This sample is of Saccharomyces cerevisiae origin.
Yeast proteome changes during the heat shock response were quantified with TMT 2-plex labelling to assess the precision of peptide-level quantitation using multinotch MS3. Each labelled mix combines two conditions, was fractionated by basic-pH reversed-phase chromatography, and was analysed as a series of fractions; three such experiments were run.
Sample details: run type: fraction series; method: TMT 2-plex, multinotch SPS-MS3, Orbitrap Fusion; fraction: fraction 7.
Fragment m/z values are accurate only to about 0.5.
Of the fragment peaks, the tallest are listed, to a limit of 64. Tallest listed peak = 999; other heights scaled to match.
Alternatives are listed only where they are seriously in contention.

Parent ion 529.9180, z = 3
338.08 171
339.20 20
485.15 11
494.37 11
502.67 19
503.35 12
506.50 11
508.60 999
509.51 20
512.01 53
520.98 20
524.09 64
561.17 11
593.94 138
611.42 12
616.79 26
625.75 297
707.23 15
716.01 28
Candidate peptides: unidentified